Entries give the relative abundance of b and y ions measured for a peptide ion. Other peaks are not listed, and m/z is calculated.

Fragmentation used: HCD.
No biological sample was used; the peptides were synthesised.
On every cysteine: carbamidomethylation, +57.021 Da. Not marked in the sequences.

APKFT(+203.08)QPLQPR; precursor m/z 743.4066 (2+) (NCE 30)
169.097 450 b2
272.172 490 y2
297.192 430 b3
444.261 430 b4
610.367 999 y5
738.426 420 y6
1042.553 90 y7
1189.621 110 y8

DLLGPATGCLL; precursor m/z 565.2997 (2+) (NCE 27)
132.102 919 y1
229.118 999 b2
245.186 589 y2
342.202 290 b3
399.224 210 b4
405.217 40 y3
462.238 70 y4
563.286 110 y5
567.314 130 b6
668.361 210 b7
725.383 90 b8
731.376 300 y7
788.397 480 y8
885.413 539 b9
901.481 160 y9
998.498 280 b10

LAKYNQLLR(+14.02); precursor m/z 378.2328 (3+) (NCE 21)
185.128 50 b2
189.135 50 y1
295.668 30 b5 2+
302.219 240 y2
359.698 40 b6 2+
415.303 200 y3
474.785 300 y7 2+
476.287 10 b4
510.303 999 y8 2+
543.361 30 y4
590.330 20 b5
657.404 40 y5
718.388 60 b6
820.468 120 y6

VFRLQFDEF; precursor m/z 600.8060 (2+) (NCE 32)
166.086 679 y1
247.144 50 b2
295.129 40 y2
322.698 40 b5 2+
396.232 10 b6 2+
403.245 200 b3
410.156 20 y3
453.745 90 b7 2+
516.329 100 b4
518.267 10 b8 2+
557.224 10 y4
644.388 569 b5
791.456 210 b6
906.483 999 b7
954.468 120 y7
1035.526 529 b8
1101.536 90 y8

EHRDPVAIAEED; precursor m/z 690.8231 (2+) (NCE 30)
134.045 230 y1
263.087 380 y2
267.109 70 b2
367.683 80 b6 2+
392.130 110 y3
403.201 579 b7 2+
423.210 60 b3
459.743 999 b8 2+
463.167 160 y4
495.262 829 b9 2+
538.237 180 b4
559.783 500 b10 2+
576.251 80 y5
624.304 160 b11 2+
626.302 30 y11 2+
647.288 40 y6
734.358 320 b6
805.395 679 b7
918.479 749 b8
989.516 509 b9
1114.537 70 y10
1118.559 300 b10

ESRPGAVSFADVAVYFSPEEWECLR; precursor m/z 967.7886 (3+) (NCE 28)
175.119 110 y1
288.203 40 y2
373.183 40 b3
448.234 120 y3
466.235 30 b9 2+
501.754 50 b10 2+
559.267 240 b11 2+
559.750 340 y8 2+
577.276 120 y4
598.294 30 b6
603.266 70 y9 2+
608.801 250 b12 2+
644.320 320 b13 2+
693.854 160 b14 2+
697.363 80 b7
763.356 170 y5
775.386 40 b15 2+
784.395 70 b8
892.398 120 y6
1002.500 60 b10
1021.441 60 y7
1117.527 350 b11
1118.494 999 y8
1205.526 589 y9
1216.596 50 b12
1287.633 210 b13
1352.594 400 y10
1386.701 200 b14
1515.657 230 y11
1549.765 60 b15
1614.726 70 y12
1696.833 30 b16
1784.831 40 y14

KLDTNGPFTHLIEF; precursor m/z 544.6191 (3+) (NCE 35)
166.086 999 y1
242.186 20 b2
295.129 20 y2
315.166 10 b6 2+
357.213 30 b3
458.261 20 b4
487.751 10 b9 2+
556.280 330 b10 2+
572.304 10 b5
612.822 180 b11 2+
629.325 40 b6
658.356 10 y5
669.364 50 b12 2+
726.378 10 b7
733.886 30 b13 2+
759.404 10 y6
873.446 20 b8
974.494 80 b9
1111.553 20 b10

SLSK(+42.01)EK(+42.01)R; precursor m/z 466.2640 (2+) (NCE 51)
175.119 999 y1
201.123 200 b2
322.690 20 y4 2+
345.224 849 y2
474.267 490 y3
644.373 180 y4
731.405 539 y5

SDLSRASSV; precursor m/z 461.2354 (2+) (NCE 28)
118.086 220 y1
203.066 440 b2
205.118 290 y2
316.150 40 b3
360.206 70 y7 2+
519.289 130 y5
559.283 60 b5
606.321 929 y6
630.321 70 b6
717.353 300 b7
719.405 999 y7
804.385 280 b8
834.432 150 y8

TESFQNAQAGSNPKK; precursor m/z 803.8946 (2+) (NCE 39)
147.113 120 y1
231.098 999 b2
275.208 160 y2
318.130 519 b3
372.261 849 y3
465.198 40 b4
486.303 140 y4
573.336 120 y5
593.257 40 b5
630.357 500 y6
688.849 50 y13 2+
701.394 669 y7
707.299 20 b6
778.337 20 b7
829.453 270 y8
900.490 480 y9
1014.533 639 y10
1142.591 210 y11
1289.660 70 y12
1376.692 120 y13

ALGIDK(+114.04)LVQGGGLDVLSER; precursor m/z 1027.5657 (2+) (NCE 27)
175.119 110 y1
242.150 80 b3
304.162 60 y2
355.234 40 b4
391.194 240 y3
470.261 30 b5
504.278 190 y4
603.346 160 y5
712.399 240 b6
718.373 120 y6
792.939 140 y14 2+
825.483 370 b7
831.457 50 y7
850.452 200 y15 2+
888.479 120 y8
924.551 509 b8
935.505 260 y17 2+
945.500 260 y9
1002.521 999 y10
1052.610 340 b9
1109.631 90 b10
1130.580 939 y11
1166.653 40 b11
1229.648 779 y12
1342.733 440 y13
1550.854 60 b15
1584.870 60 y14
1663.938 80 b16
1699.897 110 y15

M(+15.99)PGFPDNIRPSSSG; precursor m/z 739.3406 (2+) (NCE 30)
245.095 250 b2
302.117 120 b3
434.188 90 y5
449.185 200 b4
515.252 160 y10 2+
571.277 20 b10 2+
588.786 40 y11 2+
590.289 100 y6
665.823 130 y13 2+
703.373 50 y7
817.416 100 y8
932.443 70 y9
1029.496 999 y10
1044.493 20 b9
1176.564 110 y11
1233.586 130 y12
1330.639 40 y13